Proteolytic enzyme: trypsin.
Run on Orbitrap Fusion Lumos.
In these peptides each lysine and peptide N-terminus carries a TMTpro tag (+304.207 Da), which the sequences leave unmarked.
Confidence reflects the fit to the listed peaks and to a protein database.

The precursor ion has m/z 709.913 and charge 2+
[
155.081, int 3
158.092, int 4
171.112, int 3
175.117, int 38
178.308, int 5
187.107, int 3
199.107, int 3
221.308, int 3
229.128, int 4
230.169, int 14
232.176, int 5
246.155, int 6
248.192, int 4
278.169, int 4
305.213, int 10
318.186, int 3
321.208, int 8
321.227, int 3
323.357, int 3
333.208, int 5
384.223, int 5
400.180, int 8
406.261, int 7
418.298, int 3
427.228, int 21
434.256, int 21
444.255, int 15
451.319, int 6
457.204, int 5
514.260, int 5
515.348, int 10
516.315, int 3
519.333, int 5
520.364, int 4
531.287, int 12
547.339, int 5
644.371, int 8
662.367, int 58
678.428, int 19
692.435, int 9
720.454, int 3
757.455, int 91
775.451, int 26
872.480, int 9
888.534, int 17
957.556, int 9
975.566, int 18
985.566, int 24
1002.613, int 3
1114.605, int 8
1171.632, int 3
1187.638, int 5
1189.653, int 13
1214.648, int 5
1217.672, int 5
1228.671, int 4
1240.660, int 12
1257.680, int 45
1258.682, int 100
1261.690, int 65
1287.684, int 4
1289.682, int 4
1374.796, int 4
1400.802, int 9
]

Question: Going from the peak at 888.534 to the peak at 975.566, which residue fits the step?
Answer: The difference is 87.032, which corresponds to serine (S), residue mass 87.032.

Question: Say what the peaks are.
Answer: 175.117 = y1 +R, 246.155 = y2 +A, 444.255 = y4 +PT, 531.287 = y5 +S, 644.371 = y6 +L, 757.455 = y7 +L, 872.480 = y8 +D, 985.566 = y9 +L, 434.256 = b1 +E, 547.339 = b2 +L, 662.367 = b3 +D, 775.451 = b4 +L, 888.534 = b5 +L, 975.566 = b6 +S, 158.092 = y1-NH3, 229.128 = y2-NH3, 427.228 = y4-NH3, 514.260 = y5-NH3, 957.556 = b6-H2O, 406.261 = a1, 171.112 = PT-CO internal, 199.107 = PT internal, 305.213 = whole tag

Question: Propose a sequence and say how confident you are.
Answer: ELDLLSPTAR
Probability: 99%